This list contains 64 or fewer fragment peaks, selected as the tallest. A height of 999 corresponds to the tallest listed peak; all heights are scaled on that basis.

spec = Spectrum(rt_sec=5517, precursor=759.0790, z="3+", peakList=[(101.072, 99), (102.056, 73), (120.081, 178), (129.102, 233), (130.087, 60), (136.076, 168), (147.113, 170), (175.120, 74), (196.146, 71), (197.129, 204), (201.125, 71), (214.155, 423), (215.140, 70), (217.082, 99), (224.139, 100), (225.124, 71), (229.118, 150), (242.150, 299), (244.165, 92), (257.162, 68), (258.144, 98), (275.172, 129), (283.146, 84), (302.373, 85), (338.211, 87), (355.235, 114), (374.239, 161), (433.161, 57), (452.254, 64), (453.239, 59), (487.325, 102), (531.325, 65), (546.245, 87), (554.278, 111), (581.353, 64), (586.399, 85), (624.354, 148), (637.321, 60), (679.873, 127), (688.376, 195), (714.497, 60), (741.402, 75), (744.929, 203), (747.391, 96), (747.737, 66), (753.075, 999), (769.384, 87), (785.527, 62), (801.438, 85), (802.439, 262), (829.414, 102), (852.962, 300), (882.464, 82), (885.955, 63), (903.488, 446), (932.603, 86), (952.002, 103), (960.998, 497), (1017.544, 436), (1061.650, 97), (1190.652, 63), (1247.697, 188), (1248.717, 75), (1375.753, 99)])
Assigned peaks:
y1 +K	147.113
y2 +Q	275.172
y3 +V	374.239
y4 +I	487.325
y4++	244.165
y5 +V	586.399
y6 +K	714.497
y7 +A	785.527
y8 +F	932.603
y9 +E	1061.650
y9++	531.325
y11 +GE	1247.697
y11++	624.354
y12 +Q	1375.753
y12++	688.376
y13++ +I	744.929
y14++ +D	802.439
y15++ +T	852.962
y16++ +T	903.488
y17++ +D	960.998
y18++ +L	1017.544
b2 +QL	242.150
b3 +L	355.235
y1-H2O	129.102
y1-NH3	130.087
y2-H2O	257.162
y2-NH3	258.144
y12-NH3++	679.873
y17-H2O++	952.002
b2-H2O	224.139
b2-NH3	225.124
b3-NH3	338.211
b4-H2O	452.254
b4-NH3	453.239
b5-NH3	554.278
b7-H2O	769.384
b8-H2O	882.464
b16-H2O++	885.955
a1	101.072
a2	214.155
p-H2O+++	753.075
LD-CO internal	201.125
DT internal	217.082
LD internal	229.118
immonium E	102.056
immonium F	120.081
Candidate sequences:
- QLLDTTDIQGEEFAKVIVQK | 99%
Calculated monoisotopic mass: 2274.2107 Da; Backbone bonds with an ion: 17 of 19; Organism: Homo sapiens; Measured neutral mass: 2274.215 Da; Order not fixed by the main ion series: Q1-L2, G10-E11

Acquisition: The sample was prepared from Homo sapiens. Sample details: material: cultured breast cancer cells. The digest was prepared with trypsin. Fragmentation: HCD.